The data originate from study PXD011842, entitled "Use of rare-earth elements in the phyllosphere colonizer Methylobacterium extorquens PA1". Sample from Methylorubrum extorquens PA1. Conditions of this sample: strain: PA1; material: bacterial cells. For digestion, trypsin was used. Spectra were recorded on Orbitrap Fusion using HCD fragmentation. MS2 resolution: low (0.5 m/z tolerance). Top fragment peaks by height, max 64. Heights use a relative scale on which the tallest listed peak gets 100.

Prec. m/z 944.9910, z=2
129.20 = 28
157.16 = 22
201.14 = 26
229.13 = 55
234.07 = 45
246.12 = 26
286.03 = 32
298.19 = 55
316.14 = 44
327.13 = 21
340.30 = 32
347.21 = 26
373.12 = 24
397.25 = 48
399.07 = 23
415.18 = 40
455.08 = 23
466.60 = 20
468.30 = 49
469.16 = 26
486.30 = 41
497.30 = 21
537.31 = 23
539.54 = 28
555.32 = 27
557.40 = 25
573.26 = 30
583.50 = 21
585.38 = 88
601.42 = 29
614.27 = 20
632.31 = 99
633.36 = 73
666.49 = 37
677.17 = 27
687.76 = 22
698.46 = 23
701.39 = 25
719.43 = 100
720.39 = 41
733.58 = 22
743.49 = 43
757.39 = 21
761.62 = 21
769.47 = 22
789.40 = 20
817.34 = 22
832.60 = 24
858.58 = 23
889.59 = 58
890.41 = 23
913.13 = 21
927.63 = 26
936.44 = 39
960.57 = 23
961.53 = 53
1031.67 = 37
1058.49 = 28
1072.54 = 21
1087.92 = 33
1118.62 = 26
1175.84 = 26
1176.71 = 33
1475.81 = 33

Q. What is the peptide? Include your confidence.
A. DLSVADLGSAAGISPGMISK, probability 0.99

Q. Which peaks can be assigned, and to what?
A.
719.43  y7
632.31  y6
889.59  y9
229.13  b2
298.19  b3-H2O
468.30  b5-H2O
397.25  b4-H2O
234.07  y2
316.14  b3
486.30  b5
720.39  y7 M+1
415.18  b4
1031.67  y11
573.26  a6
601.42  b6
129.20  y1-H2O
347.21  y3
1118.62  y12
201.14  a2
701.39  y7-H2O
832.60  y8
858.58  b9
960.57  y10
890.41  y9 M+1
614.27  y6-H2O

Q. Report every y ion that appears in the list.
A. y2, y3, y6, y7, y8, y9, y10, y11 and y12.

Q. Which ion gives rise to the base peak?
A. For m/z 719.43, the assignment is y7: the last 7 residues (SPGMISK), charge 1+.

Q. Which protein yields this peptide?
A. Helix-turn-helix transcriptional regulator (BK022_19840, A0A1S1P423), residues 32 to 51.

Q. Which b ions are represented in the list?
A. b2, b3, b4, b5, b6 and b9.